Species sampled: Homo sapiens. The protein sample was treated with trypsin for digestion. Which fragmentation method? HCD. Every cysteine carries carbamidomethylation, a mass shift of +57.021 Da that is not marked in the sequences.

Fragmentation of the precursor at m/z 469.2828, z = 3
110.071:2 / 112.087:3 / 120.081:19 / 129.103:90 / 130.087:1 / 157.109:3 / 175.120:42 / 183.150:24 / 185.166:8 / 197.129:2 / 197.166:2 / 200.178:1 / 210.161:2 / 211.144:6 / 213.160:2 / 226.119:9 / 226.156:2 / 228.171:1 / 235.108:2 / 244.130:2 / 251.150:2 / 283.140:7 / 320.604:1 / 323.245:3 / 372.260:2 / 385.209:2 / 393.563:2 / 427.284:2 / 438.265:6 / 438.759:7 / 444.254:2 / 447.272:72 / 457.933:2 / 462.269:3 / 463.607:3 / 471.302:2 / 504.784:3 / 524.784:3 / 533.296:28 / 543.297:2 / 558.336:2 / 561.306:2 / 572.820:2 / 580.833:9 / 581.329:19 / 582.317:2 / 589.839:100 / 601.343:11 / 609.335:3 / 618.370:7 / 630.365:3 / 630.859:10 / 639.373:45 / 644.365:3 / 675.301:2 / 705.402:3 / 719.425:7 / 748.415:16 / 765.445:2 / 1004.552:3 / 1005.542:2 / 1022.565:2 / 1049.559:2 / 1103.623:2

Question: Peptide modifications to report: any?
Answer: No modification to report.

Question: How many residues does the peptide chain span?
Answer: Residue count: 12.

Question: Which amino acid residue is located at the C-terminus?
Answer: The residue is arginine (R).

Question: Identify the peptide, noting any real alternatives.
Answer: KVLGDKFSSLRR, confident, 99%

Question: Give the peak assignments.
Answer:
* 112.087 = immonium R-NH3
* 120.081 = immonium F
* 157.109 = y1-H2O
* 175.120 = y1
* 185.166 = internal VL-CO
* 200.178 = a2
* 210.161 = b2-H2O
* 211.144 = b2-NH3
* 213.160 = internal VL
* 228.171 = b2
* 235.108 = internal FS
* 244.130 = internal DK
* 323.245 = b3-H2O
* 385.209 = internal VLGD
* 393.563 = y10+++
* 427.284 = y3-NH3
* 438.265 = y7-H2O++
* 438.759 = y7-NH3++
* 447.272 = y7++
* 463.607 = prec-NH3+++
* 504.784 = y8++
* 524.784 = y9-NH3++
* 533.296 = y9++
* 580.833 = y10-H2O++
* 581.329 = y10-NH3++
* 589.839 = y10++
* 601.343 = y5-NH3
* 618.370 = y5
* 630.365 = y11-H2O++
* 630.859 = y11-NH3++
* 639.373 = y11++
* 748.415 = y6-NH3
* 765.445 = y6